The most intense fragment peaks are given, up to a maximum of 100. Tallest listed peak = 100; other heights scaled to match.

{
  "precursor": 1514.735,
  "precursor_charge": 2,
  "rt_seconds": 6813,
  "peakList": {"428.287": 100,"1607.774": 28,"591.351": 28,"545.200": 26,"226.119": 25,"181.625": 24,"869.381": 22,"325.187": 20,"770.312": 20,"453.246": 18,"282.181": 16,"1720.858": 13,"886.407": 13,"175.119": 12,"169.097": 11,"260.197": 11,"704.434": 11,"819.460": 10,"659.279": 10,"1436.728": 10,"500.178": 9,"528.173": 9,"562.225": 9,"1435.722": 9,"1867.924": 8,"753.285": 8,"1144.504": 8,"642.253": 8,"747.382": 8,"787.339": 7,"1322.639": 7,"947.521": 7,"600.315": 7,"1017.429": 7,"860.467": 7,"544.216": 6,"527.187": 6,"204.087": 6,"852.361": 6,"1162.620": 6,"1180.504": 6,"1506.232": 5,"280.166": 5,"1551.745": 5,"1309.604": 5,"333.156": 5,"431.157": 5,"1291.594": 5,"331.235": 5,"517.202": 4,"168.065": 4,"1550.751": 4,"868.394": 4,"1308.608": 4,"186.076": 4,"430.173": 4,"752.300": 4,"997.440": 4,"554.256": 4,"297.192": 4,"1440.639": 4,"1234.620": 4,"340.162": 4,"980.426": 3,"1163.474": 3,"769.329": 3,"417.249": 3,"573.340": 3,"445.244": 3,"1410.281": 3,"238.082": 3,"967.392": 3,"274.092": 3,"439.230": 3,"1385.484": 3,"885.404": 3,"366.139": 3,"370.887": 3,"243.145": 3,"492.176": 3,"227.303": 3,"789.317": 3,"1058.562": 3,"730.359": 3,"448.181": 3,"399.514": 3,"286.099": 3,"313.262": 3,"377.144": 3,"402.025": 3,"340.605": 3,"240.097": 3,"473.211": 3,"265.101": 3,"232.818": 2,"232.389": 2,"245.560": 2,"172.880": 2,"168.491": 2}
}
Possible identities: {"QGFDNPQVQFFIGDLC(cam)SQQDLYPALK": "confident"}
Modifications: carbamidomethylation on C16
Elemental formula: C137H202N34O42S
Cleavages seen: 20 of 25
Observed mass: 3027.455 Da
Order not fixed by the main ion series: Q1-F3, Q9-F10, S17-Q18, L25-K26
Annotation: 169.097 [int PA] | 226.119 [int PQ] | 260.197 [y2] | 282.181 [int PAL] | 325.187 [int PQV] | 331.235 [y3] | 333.156 [b3] | 340.162 [int NPQ] | 377.144 [int FDN] | 428.287 [y4] | 430.173 [b4-H2O] | 431.157 [b4-NH3] | 439.230 [int NPQV] | 445.244 [int LYPA] | 448.181 [b4] | 453.246 [int PQVQ] | 544.216 [b5-H2O] | 545.200 [b5-NH3] | 562.225 [b5] | 591.351 [y5] | 600.315 [int PQVQF] | 642.253 [b6-NH3] | 659.279 [b6] | 704.434 [y6] | 747.382 [int PQVQFF] | 769.329 [b7-H2O] | 770.312 [b7-NH3] | 787.339 [b7] | 819.460 [y7] | 868.394 [b8-H2O] | 869.381 [b8-NH3] | 886.407 [b8] | 947.521 [y8] | 997.440 [b9-NH3] | 1058.562 [y9-NH3] | 1144.504 [b10-NH3] | 1162.620 [y10] | 1308.608 [b11] | 1309.604 [b11 13C] | 1322.639 [y11] | 1435.722 [y12] | 1436.728 [y12 13C] | 1550.751 [y13] | 1551.745 [y13 13C] | 1607.774 [y14] | 1720.858 [y15] | 1867.924 [y16]

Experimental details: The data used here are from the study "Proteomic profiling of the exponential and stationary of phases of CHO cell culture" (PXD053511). The sample was taken from Cricetulus griseus. The proteins underwent trypsin digestion. Which instrument and fragmentation? Orbitrap Eclipse and HCD.